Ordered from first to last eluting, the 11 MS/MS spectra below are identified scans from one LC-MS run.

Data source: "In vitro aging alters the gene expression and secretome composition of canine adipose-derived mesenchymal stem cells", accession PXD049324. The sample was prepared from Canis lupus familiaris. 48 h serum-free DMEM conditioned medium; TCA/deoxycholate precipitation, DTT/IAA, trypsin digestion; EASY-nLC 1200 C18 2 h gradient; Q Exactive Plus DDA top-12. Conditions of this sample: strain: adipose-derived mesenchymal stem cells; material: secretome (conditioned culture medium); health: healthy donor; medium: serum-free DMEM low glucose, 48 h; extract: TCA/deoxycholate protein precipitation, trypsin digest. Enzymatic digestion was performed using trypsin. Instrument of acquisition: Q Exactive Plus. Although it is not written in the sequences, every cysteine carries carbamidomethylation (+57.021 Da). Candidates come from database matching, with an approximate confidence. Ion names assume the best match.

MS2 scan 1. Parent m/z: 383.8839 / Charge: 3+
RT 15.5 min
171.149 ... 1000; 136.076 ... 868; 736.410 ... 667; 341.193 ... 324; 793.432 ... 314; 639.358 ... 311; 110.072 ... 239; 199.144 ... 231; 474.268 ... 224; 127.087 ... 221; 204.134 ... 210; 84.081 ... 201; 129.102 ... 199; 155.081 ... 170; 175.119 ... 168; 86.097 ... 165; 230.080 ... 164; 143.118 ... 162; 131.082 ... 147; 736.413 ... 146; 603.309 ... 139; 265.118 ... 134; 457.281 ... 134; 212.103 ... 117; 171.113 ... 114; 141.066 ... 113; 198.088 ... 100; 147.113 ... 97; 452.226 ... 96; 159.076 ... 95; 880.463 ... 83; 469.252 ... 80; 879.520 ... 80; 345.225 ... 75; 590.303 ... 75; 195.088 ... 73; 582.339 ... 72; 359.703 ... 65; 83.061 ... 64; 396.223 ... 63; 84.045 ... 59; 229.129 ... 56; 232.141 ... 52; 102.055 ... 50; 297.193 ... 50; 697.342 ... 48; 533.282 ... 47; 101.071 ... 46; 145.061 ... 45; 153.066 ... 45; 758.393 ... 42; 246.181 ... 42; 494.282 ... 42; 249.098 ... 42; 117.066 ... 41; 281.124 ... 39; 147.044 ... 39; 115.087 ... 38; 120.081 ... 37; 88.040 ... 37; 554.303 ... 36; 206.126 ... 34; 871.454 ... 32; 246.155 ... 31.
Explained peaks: 147.113 (y1+); 204.134 (y2+); 341.193 (y3+); 469.252 (y4+); 582.339 (y5+); 639.358 (y6+); 736.410 (y7+); 793.432 (y8+); 880.463 (y9+); 199.144 (b2+); 129.102 (y1-H2O+); 452.226 (y4-NH3+); 396.223 (b5-H2O+); 171.149 (a2+); 117.066 (internal SG-CO); 127.087 (internal GP-CO); 131.082 (internal AS-CO); 141.066 (internal AS-H2O); 143.118 (internal VA-CO); 145.061 (internal SG); 155.081 (internal GP); 159.076 (internal AS); 171.113 (internal VA); 195.088 (internal HG); 212.103 (internal GPG); 533.282 (internal PGLQH); 590.303 (internal PGLQHG); 84.045 (imm. Q-NH3); 84.081 (imm. K-NH3); 86.097 (imm. L/I); 101.071 (imm. Q); 110.072 (imm. H)
Candidates, best first:
1. VVASGPGLQHGK [almost certain]
Calculated monoisotopic mass: 1148.6302 Da; Matched intensity: 65%; Cleavages seen: 10 of 11; Source protein: Filamin B (FLNB, A0A8C0PEU4); Location: 1136-1147; Taxon: Canis lupus; Stretches of unproven order: none

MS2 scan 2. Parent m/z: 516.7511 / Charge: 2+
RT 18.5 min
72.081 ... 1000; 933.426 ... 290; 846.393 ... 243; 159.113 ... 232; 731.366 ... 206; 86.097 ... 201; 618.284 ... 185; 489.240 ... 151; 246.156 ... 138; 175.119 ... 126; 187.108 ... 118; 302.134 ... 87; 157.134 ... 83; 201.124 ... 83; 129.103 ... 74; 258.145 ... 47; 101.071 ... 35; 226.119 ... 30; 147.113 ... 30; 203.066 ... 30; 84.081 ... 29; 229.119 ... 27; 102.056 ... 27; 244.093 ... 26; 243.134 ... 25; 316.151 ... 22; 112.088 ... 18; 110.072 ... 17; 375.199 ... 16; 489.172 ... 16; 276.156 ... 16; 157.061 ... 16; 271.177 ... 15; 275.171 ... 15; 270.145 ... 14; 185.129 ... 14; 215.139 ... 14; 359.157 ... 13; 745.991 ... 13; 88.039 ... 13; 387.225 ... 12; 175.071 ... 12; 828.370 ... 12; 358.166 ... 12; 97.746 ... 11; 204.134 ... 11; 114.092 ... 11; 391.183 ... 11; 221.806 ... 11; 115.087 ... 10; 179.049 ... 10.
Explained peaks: 175.119 (y1+); 246.156 (y2+); 375.199 (y3+); 489.240 (y4+); 618.284 (y5+); 731.366 (y6+); 846.393 (y7+); 933.426 (y8+); 187.108 (b2+); 302.134 (b3+); 159.113 (a2+); 175.071 (internal SD-CO); 201.124 (internal DL-CO); 203.066 (internal SD); 215.139 (internal LE-CO); 229.119 (internal DL); 243.134 (internal LE); 244.093 (internal EN); 316.151 (internal SDL); 72.081 (imm. V); 86.097 (imm. L/I); 88.039 (imm. D); 102.056 (imm. E); 112.088 (imm. R-NH3)
Candidates, best first:
1. VSDLENEAR [almost certain]
Calculated monoisotopic mass: 1031.4884 Da; Matched intensity: 85%; Cleavages seen: 8 of 8; Stretches of unproven order: none

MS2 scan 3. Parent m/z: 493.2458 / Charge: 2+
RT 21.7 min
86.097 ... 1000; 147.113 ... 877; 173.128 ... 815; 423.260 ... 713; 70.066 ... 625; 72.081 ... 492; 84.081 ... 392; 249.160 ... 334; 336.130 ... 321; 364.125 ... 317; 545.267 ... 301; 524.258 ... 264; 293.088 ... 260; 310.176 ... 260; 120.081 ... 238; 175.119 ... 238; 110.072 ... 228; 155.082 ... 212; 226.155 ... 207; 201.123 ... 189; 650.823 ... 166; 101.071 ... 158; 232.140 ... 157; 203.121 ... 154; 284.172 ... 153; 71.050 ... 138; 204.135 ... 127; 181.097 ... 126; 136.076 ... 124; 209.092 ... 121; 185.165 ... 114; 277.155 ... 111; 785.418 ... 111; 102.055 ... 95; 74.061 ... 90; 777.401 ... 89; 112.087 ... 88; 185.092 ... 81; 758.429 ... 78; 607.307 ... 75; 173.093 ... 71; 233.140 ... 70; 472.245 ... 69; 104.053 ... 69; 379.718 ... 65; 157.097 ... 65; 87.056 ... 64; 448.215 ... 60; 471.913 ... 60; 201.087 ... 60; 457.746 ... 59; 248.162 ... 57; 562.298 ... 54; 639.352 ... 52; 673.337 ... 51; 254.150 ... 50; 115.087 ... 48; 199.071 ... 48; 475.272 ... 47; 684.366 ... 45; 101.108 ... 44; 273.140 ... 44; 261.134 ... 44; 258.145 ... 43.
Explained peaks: 175.119 (y1+); 524.258 (y4+); 777.401 (y7+); 209.092 (b2+); 181.097 (a2+); 70.066 (imm. P); 72.081 (imm. V); 101.071 (imm. Q); 110.072 (imm. H); 112.087 (imm. R-NH3)
Candidates, best first:
1. [-17.0265]-QPPGVPHDR [highly likely]
Calculated monoisotopic mass: 984.4777 Da; Matched intensity: 20%; Cleavages seen: 3 of 8; Source protein: Matrix remodeling-associated protein 8 (MXRA8, A0A8P0NKC9); Location: 211-219; Taxon: Canis lupus; Stretches of unproven order: Q1-P2, P3-V5, P6-D8

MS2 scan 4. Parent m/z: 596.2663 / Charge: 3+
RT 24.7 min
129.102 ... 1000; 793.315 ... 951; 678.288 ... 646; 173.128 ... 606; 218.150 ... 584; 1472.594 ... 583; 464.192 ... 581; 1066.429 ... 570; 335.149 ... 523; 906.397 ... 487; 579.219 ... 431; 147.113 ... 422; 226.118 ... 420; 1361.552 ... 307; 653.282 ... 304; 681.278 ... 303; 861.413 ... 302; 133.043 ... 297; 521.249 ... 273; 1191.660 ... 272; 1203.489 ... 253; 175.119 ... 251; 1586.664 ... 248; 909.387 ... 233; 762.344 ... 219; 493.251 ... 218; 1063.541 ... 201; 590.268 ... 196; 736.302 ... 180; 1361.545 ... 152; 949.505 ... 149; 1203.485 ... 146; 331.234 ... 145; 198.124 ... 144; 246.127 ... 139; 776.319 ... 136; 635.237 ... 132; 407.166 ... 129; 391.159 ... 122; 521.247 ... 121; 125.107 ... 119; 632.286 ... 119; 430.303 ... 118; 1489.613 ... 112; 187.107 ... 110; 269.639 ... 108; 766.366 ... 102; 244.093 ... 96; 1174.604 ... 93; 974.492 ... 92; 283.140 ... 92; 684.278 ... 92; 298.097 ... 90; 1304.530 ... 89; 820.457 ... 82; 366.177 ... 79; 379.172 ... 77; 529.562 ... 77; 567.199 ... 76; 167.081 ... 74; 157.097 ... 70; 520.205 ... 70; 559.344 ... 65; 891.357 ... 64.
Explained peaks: 175.119 (y1+); 335.149 (y2+); 464.192 (y3+); 579.219 (y4+); 678.288 (y5+); 793.315 (y6+); 906.397 (y7+); 1066.429 (y8+); 1203.489 (y9+); 1304.530 (y10+); 1361.552 (y11+); 681.278 (y11++); 1489.613 (y12+); 1586.664 (y13+); 529.562 (y13+++); 1472.594 (y12-NH3+); 736.302 (y12-H2O++); 173.128 (a2+); 590.268 (precursor-H2O+++); 198.124 (internal PQ-CO); 226.118 (internal PQ); 283.140 (internal PQG); 298.097 (internal HC); 521.247 (internal PQGTH); 133.043 (imm. C(cam))
Candidates, best first:
1. LSPQGTHCIDVDECR [almost certain]
Calculated monoisotopic mass: 1785.7774 Da; Matched intensity: 55%; Cleavages seen: 13 of 14; Source protein: Latent transforming growth factor beta binding protein 4 (LTBP4, A0A8C0S9E3); Location: 611-625; Taxon: Canis lupus; Stretches of unproven order: L1-S2
Further peaks fit a co-eluting peptide: KNENFEVIAK (2+), giving 147.113 (y1+); 218.150 (y2+); 331.234 (y3+); 430.303 (y4+); 559.344 (y5+); 762.344 (b6+); 820.457 (y7+); 861.413 (b7+); 974.492 (b8+); 1063.541 (y9+)

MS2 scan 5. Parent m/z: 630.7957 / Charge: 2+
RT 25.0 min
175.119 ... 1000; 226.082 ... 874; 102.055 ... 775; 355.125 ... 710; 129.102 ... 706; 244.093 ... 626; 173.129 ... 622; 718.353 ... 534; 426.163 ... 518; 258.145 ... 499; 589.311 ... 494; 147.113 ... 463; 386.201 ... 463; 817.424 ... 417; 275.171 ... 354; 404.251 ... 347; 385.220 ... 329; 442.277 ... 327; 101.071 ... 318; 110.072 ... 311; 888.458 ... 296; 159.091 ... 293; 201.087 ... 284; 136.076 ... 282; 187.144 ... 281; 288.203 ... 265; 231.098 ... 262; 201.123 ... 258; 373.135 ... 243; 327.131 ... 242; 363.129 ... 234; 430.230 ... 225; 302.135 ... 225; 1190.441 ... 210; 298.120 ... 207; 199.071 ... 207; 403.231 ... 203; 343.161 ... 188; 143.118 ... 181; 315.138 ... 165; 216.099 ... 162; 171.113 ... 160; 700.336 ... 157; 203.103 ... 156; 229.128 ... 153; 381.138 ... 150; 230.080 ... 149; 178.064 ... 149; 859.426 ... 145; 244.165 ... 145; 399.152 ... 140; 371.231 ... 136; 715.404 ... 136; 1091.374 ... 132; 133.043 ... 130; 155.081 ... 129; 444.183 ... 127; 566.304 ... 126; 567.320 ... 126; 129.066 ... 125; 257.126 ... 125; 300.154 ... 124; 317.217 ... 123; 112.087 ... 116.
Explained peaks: 147.113 (y1+); 275.171 (y2+); 403.231 (y3+); 589.311 (y4+); 718.353 (y5+); 817.424 (y6+); 888.458 (y7+); 244.093 (b2+); 373.135 (b3+); 129.102 (y1-H2O+); 258.145 (y2-NH3+); 385.220 (y3-H2O+); 386.201 (y3-NH3+); 700.336 (y5-H2O+); 226.082 (b2-H2O+); 355.125 (b3-H2O+); 426.163 (b4-H2O+); 102.055 (a1+); 216.099 (a2+); 143.118 (internal AV-CO); 171.113 (internal AV); 201.087 (internal EA); 229.128 (internal QQ-CO); 257.126 (internal QQ); 300.154 (internal EAV); 101.071 (imm. Q); 159.091 (imm. W)
Candidates, best first:
1. ENEAVEWQQK [almost certain]
Calculated monoisotopic mass: 1259.5782 Da; Matched intensity: 56%; Cleavages seen: 8 of 9; Source protein: Moesin (MSN, A0A8C0NFX2); Location: 455-464; Taxon: Canis lupus; Stretches of unproven order: E1-N2

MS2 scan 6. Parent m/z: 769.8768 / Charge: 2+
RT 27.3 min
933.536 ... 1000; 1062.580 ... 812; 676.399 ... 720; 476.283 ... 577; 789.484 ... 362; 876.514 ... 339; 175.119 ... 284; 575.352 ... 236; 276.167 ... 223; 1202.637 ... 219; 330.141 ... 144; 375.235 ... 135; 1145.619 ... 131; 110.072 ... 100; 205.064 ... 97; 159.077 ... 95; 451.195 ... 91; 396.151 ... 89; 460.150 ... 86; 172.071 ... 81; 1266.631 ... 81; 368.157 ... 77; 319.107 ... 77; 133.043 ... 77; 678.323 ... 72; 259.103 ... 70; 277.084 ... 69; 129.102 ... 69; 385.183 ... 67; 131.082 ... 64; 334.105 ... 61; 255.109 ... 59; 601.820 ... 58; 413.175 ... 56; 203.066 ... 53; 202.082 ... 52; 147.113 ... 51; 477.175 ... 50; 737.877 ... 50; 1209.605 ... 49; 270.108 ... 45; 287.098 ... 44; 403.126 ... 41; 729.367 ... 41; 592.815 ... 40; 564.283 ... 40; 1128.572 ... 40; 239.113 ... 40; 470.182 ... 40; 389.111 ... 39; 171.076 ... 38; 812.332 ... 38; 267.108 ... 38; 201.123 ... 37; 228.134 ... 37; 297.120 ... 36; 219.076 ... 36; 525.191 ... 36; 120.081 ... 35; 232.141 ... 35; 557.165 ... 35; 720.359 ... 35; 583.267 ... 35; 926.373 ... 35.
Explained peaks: 175.119 (y1+); 276.167 (y2+); 375.235 (y3+); 476.283 (y4+); 575.352 (y5+); 676.399 (y6+); 789.484 (y7+); 876.514 (y8+); 933.536 (y9+); 1062.580 (y10+); 1209.605 (y11+); 1266.631 (y12+); 159.077 (b2+); 330.141 (b4+); 477.175 (b5+); 1145.619 (y11-CH4SO+); 1202.637 (y12-CH4SO+); 255.109 (b3-H2O+); 413.175 (b5-CH4SO+); 460.150 (b5-NH3+); 131.082 (a2+); 737.877 (precursor-CH4SO++); 172.071 (internal NG); 201.123 (internal SI); 202.082 (internal SN); 205.064 (internal GM[+15.9949]); 259.103 (internal SNG); 277.084 (internal M[+15.9949]E); 319.107 (internal NGM[+15.9949]); 334.105 (internal GM[+15.9949]E)
Candidates, best first:
1. ASNGM[+15.9949]EGSITVTVTR [almost certain]
Calculated monoisotopic mass: 1537.7406 Da; Matched intensity: 79%; Cleavages seen: 13 of 14; Stretches of unproven order: A1-S2

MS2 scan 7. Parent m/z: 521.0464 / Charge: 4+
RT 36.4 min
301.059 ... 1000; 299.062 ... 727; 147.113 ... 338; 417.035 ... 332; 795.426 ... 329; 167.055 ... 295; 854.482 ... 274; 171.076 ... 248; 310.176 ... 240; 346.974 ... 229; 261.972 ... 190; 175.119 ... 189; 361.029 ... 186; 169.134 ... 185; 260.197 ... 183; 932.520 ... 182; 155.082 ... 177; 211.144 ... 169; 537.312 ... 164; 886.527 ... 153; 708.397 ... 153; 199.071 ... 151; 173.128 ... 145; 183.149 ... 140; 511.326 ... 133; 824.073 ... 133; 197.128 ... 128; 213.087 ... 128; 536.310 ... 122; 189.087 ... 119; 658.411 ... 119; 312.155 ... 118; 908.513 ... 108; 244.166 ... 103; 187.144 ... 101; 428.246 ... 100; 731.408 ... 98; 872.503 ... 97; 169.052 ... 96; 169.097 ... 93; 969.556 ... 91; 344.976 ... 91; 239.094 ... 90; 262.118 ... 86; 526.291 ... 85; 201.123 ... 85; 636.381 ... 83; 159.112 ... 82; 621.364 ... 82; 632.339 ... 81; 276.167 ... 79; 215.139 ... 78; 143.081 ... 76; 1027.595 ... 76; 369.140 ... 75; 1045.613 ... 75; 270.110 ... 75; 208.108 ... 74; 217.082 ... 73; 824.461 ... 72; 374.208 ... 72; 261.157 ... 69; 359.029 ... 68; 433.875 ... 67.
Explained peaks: 147.113 (y1+); 310.176 (y2+); 621.364 (y5+); 708.397 (y6+); 795.426 (y7+); 908.513 (y8+); 932.520 (b9+); 1045.613 (b10+); 1027.595 (b10-H2O+)
Candidates, best first:
1. KKPVAGTYSLQISSTPLYK [highly likely]
Calculated monoisotopic mass: 2080.1568 Da; Matched intensity: 16%; Cleavages seen: 8 of 18; Stretches of unproven order: K1-S9, T15-L17

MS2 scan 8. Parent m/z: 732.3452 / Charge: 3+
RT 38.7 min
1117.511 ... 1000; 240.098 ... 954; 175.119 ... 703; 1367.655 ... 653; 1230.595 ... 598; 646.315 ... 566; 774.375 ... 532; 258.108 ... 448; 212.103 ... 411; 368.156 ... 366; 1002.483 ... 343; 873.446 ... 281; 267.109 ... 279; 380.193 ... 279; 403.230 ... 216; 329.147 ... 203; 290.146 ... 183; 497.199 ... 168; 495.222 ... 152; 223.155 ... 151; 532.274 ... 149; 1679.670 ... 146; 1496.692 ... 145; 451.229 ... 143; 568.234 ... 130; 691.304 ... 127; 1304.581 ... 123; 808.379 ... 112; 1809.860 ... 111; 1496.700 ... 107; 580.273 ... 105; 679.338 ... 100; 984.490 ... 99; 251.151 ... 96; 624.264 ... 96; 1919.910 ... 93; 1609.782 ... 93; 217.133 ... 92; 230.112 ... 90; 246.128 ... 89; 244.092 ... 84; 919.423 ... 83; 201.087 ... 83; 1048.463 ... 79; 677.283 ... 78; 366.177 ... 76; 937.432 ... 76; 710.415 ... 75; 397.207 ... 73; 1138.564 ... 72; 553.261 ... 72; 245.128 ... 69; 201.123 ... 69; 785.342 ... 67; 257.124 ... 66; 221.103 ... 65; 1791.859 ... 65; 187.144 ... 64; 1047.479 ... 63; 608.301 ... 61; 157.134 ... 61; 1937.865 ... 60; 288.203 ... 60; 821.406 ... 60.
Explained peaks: 175.119 (y1+); 290.146 (y2+); 403.230 (y3+); 532.274 (y4+); 646.315 (y5+); 774.375 (y6+); 873.446 (y7+); 1002.483 (y8+); 1117.511 (y9+); 1230.595 (y10+); 1367.655 (y11+); 1496.700 (y12+); 1609.782 (y13+); 1809.860 (y15+); 258.108 (b2+); 1791.859 (y15-H2O+); 1919.910 (y16-H2O+); 240.098 (b2-H2O+); 368.156 (b3-H2O+); 497.199 (b4-H2O+); 568.234 (b5-H2O+); 1304.581 (b11-H2O+); 230.112 (a2+); 201.087 (internal EA); 223.155 (internal HI-CO); 244.092 (internal NE); 251.151 (internal HI); 257.124 (internal QQ); 267.109 (internal EH); 329.147 (internal QEA); 366.177 (internal HID); 380.193 (internal IEH); 451.229 (internal AIEH); 495.222 (internal EHID)
Candidates, best first:
1. EQQEAIEHIDEVQNEIDR [almost certain]
Calculated monoisotopic mass: 2194.0138 Da; Matched intensity: 77%; Cleavages seen: 15 of 17; Stretches of unproven order: E1-Q2, E4-A5

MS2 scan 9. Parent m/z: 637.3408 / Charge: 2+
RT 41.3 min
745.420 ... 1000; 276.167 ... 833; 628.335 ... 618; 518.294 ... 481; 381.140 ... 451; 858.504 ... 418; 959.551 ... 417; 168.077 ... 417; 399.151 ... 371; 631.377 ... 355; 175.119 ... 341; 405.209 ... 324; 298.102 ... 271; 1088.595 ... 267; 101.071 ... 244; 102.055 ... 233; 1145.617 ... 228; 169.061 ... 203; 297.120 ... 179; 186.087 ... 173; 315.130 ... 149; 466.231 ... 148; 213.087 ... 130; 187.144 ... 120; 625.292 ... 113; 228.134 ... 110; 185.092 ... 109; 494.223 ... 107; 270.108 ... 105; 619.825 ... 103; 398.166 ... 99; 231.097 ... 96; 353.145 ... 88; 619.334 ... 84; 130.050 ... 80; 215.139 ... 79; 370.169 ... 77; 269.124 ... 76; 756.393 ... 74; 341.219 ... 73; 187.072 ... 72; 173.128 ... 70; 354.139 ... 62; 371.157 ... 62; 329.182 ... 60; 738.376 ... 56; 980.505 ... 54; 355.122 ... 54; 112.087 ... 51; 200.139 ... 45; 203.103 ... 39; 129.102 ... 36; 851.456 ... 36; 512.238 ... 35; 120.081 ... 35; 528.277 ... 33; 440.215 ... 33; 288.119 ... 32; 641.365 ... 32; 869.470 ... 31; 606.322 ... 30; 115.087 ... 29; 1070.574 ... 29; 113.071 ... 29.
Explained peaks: 175.119 (y1+); 276.167 (y2+); 405.209 (y3+); 518.294 (y4+); 631.377 (y5+); 745.420 (y6+); 858.504 (y7+); 959.551 (y8+); 1088.595 (y9+); 1145.617 (y10+); 186.087 (b2+); 315.130 (b3+); 756.393 (b7+); 869.470 (b8+); 1070.574 (y9-H2O+); 168.077 (b2-H2O+); 169.061 (b2-NH3+); 297.120 (b3-H2O+); 298.102 (b3-NH3+); 398.166 (b4-H2O+); 399.151 (b4-NH3+); 512.238 (b5-NH3+); 625.292 (b6-H2O+); 738.376 (b7-H2O+); 851.456 (b8-H2O+); 980.505 (b9-H2O+); 101.071 (a1+); 628.335 (precursor-H2O++); 187.072 (internal GE); 187.144 (internal TL-CO); 200.139 (internal LN-CO); 203.103 (internal ET-CO); 213.087 (internal ET-H2O); 215.139 (internal TL); 228.134 (internal LN); 231.097 (internal ET); 270.108 (internal GET-H2O); 288.119 (internal GET); 329.182 (internal TLN); 341.219 (internal LNL); 102.055 (imm. E); 112.087 (imm. R-NH3)
Candidates, best first:
1. QGETLNLLETR [almost certain]
Calculated monoisotopic mass: 1272.6674 Da; Matched intensity: 83%; Cleavages seen: 10 of 10; Stretches of unproven order: none

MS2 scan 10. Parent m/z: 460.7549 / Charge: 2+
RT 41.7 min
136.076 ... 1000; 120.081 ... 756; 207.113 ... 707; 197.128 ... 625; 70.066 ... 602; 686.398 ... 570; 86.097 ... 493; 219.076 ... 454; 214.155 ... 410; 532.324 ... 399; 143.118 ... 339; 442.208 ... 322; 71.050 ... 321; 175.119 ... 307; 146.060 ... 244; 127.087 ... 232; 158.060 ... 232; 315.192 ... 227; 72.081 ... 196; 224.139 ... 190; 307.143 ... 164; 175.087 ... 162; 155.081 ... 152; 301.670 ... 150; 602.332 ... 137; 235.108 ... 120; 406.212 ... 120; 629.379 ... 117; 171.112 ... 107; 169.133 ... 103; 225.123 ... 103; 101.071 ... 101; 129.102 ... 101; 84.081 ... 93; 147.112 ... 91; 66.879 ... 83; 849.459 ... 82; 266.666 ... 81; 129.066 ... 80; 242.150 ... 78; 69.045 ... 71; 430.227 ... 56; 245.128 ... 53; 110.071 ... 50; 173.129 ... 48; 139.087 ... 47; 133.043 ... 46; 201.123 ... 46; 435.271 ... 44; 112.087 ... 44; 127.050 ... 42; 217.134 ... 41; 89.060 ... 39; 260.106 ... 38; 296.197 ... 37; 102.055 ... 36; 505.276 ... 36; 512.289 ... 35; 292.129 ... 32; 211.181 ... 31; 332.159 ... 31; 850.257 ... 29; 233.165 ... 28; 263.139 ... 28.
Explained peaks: 175.119 (y1+); 435.271 (y3+); 532.324 (y4+); 266.666 (y4++); 629.379 (y5+); 315.192 (y5++); 686.398 (y6+); 849.459 (y7+); 235.108 (b2+); 292.129 (b3+); 207.113 (a2+); 127.087 (internal GP-CO); 155.081 (internal GP); 217.134 (internal PF-CO); 245.128 (internal PF); 70.066 (imm. P); 86.097 (imm. L/I); 112.087 (imm. R-NH3); 120.081 (imm. F); 136.076 (imm. Y)
Candidates, best first:
1. AYGPPFLR [almost certain]
Calculated monoisotopic mass: 919.4916 Da; Matched intensity: 51%; Cleavages seen: 6 of 7; Source protein: Matrix remodeling-associated protein 8 (MXRA8, A0A8P0NKC9); Location: 234-241; Taxon: Canis lupus; Stretches of unproven order: F6-L7

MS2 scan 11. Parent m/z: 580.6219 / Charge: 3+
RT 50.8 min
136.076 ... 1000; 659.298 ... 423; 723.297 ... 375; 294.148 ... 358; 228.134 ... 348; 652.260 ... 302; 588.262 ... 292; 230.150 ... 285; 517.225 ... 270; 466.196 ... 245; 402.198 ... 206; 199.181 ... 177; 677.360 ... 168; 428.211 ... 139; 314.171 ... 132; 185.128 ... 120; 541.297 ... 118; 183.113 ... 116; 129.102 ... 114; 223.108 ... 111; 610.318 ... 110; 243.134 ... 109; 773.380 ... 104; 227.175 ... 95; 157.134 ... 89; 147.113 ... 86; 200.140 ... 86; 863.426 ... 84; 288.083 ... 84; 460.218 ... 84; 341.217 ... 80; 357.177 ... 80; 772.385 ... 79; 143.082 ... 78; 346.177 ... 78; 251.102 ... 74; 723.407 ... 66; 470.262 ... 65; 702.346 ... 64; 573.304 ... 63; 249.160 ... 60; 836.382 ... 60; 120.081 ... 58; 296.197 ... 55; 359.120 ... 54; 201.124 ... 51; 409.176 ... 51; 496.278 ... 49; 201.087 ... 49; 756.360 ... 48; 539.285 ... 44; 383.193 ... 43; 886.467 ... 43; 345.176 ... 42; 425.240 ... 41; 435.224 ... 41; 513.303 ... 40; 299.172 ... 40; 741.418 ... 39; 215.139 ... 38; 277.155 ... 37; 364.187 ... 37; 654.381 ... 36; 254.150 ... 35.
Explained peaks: 147.113 (y1+); 294.148 (y2+); 409.176 (y3+); 466.196 (y4+); 652.260 (y6+); 723.297 (y7+); 836.382 (y8+); 228.134 (b2+); 341.217 (b3+); 470.262 (b4+); 541.297 (b5+); 654.381 (b6+); 741.418 (b7+); 129.102 (y1-H2O+); 230.150 (y2-CH4SO+); 345.176 (y3-CH4SO+); 402.198 (y4-CH4SO+); 517.225 (y5-CH4SO+); 588.262 (y6-CH4SO+); 659.298 (y7-CH4SO+); 772.385 (y8-CH4SO+); 723.407 (b7-H2O+); 886.467 (b8-H2O+); 200.140 (a2+); 513.303 (a5+); 143.082 (internal AA); 157.134 (internal AI-CO); 183.113 (internal IS-H2O); 185.128 (internal AI); 201.087 (internal EA); 201.124 (internal IS); 215.139 (internal LE-CO); 223.108 (internal SY-CO); 243.134 (internal LE); 249.160 (internal YL-CO); 251.102 (internal SY); 277.155 (internal YL); 288.083 (internal DGD); 314.171 (internal LEA); 346.177 (internal ISY-H2O); 357.177 (internal NLE); 359.120 (internal ADGD); 364.187 (internal ISY); 428.211 (internal NLEA); 435.224 (internal AISY); 136.076 (imm. Y)
Candidates, best first:
1. LNLEAISYLAADGDM[+15.9949]K [almost certain]
Calculated monoisotopic mass: 1738.8448 Da; Matched intensity: 83%; Cleavages seen: 13 of 15; Stretches of unproven order: L1-N2, A11-D12